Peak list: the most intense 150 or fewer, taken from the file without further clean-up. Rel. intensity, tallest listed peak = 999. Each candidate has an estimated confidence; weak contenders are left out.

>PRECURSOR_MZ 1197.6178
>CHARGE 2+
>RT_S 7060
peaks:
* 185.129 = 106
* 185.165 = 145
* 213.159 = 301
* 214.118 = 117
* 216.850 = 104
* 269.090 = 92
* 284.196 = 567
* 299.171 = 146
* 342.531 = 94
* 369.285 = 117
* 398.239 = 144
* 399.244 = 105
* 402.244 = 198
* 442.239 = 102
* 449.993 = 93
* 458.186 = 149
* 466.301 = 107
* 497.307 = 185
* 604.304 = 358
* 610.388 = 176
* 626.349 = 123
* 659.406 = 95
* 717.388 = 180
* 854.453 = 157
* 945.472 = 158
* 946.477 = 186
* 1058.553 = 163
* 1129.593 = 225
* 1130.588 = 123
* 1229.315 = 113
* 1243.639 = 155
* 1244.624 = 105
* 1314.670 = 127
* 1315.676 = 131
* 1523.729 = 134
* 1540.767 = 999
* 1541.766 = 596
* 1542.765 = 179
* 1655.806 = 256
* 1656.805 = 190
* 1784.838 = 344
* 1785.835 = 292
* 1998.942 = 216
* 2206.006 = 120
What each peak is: internal IA = 185.13 | a2 = 185.17 | b2 = 213.16 | internal NV = 214.12 | b3 = 284.20 | internal AIN = 299.17 | internal AINV = 398.24 | y3 = 402.24 | internal NVED = 458.19 | y5 = 604.30 | b6 = 610.39 | y6 = 717.39 | b8 = 854.45 | y8 = 945.47 | y8 iso1 = 946.48 | y9 = 1058.55 | y10 = 1129.59 | y10 iso1 = 1130.59 | y11 = 1243.64 | y12 = 1314.67 | y12 iso1 = 1315.68 | y14-NH3 = 1523.73 | y14 = 1540.77 | y14 iso1 = 1541.77 | y14 iso2 = 1542.77 | y15 = 1655.81 | y15 iso1 = 1656.81 | y16 = 1784.84 | y16 iso1 = 1785.84
Plausible peptides:
1. VIAINVEDPEANALNNISDVQR (0.99)
Error: +1.0 ppm
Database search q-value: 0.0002
Species: Sparus aurata
Neutral mass: 2393.221 Da
Residues whose order the peaks leave open: V1-I2, I4-V6, P9-E10, S18-D19, V20-R22

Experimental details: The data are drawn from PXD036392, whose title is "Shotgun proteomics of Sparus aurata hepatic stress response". In terms of species, the sample is from Sparus aurata. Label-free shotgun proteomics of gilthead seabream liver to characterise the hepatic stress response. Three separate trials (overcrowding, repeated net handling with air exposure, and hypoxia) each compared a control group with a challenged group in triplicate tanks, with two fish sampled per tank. Conditions of this sample: material: liver; trial: hypoxia; time: 48 h. Cleaved with trypsin. Analysis was carried out on Q Exactive.